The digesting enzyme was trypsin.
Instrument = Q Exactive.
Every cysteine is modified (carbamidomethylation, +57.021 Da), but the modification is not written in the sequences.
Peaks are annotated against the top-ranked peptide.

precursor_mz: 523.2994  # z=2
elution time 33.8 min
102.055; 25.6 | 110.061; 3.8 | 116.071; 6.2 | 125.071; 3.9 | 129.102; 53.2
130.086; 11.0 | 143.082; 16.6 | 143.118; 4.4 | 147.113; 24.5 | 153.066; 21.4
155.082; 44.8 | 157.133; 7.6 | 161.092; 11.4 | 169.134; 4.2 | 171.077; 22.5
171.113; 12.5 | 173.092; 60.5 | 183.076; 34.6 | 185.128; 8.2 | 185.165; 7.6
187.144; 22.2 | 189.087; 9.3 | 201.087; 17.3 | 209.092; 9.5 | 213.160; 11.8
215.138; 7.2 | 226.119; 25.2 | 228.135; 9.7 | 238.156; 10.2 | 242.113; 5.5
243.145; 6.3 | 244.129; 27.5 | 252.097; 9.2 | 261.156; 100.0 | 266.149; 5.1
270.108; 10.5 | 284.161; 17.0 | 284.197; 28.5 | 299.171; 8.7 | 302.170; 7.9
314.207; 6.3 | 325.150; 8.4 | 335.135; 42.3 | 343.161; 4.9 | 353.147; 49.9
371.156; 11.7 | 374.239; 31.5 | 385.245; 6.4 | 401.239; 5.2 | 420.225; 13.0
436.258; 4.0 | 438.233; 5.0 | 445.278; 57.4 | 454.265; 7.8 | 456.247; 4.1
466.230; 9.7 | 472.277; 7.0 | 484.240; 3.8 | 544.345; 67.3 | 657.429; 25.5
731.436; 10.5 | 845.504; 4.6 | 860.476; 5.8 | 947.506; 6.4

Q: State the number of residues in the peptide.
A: Peptide length = 10 residues.

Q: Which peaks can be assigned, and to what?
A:
147.113,y(1)
261.156,y(2)
374.239,y(3)
445.278,y(4)
544.345,y(5)
657.429,y(6)
845.504,y(8)
201.087,b(2)
129.102,y(1)-H2O
130.086,y(1)-NH3
243.145,y(2)-H2O
244.129,y(2)-NH3
183.076,b(2)-H2O
270.108,b(3)-H2O
371.156,b(4)-H2O
484.240,b(5)-H2O
102.055,a(1)
173.092,a(2)
143.118,int(VA-CO)
157.133,int(AI-CO)
161.092,int(ST-CO)
171.077,int(ST-H2O)
171.113,int(VA)
185.128,int(AI)
185.165,int(IV-CO)
187.144,int(TI-CO)
189.087,int(ST)
213.160,int(IV)
215.138,int(TI)
228.135,int(IN)
284.161,int(STI-H2O)
284.197,int(IVA)
299.171,int(AIN)
302.170,int(STI)
314.207,int(TIV)
385.245,int(TIVA)
401.239,int(STIV)

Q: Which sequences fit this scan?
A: EASTIVAINK
ID confidence: 0.99
Close rivals: none in contention